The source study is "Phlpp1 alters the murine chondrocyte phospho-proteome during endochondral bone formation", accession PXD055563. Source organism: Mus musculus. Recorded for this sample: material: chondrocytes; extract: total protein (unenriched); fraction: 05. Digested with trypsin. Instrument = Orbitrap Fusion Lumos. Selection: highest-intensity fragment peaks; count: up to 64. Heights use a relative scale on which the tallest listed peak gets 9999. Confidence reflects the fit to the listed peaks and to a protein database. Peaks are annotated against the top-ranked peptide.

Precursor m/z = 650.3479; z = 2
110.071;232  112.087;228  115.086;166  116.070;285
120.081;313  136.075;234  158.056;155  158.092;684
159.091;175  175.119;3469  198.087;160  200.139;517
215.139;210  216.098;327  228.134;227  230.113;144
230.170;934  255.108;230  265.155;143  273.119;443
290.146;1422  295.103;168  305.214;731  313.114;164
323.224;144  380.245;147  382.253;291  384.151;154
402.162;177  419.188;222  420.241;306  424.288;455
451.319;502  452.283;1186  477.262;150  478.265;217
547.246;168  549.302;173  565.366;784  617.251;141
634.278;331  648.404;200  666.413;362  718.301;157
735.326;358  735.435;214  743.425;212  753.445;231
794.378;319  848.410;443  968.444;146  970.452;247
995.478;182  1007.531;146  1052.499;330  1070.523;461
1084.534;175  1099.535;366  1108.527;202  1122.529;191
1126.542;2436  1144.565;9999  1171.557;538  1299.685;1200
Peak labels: y1 +R = 175.119; y2 +D = 290.146; y3 +E = 419.188; y4 +Q = 547.246; y5 +S = 634.278; y6 +T = 735.326; y7 +L = 848.410; b1 +[TMTpro]-F = 452.283; b2 +L = 565.366; b3 +T = 666.413; b4 +S = 753.445; y1-NH3 = 158.092; y2-NH3 = 273.119; y3-NH3 = 402.162; y5-NH3 = 617.251; y6-NH3 = 718.301; b3-H2O = 648.404; b4-H2O = 735.435; a1 = 424.288; precursor = 1299.685; Imm-R-NH3 = 112.087; Imm-F = 120.081; tag ion = 305.214
Interpretation: [TMTpro]-FLTSQEDR (99%)
Modifications: a TMTpro tag on the N-terminus; Calculated mass: 1298.6791 Da; Precursor error: +1.6 ppm; Matched intensity: 38%; Bond coverage: 7 of 7; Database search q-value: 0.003; Protein: Collagen alpha-3(VI) chain (Col6a3, E9PWQ3); Residues: 2539-2546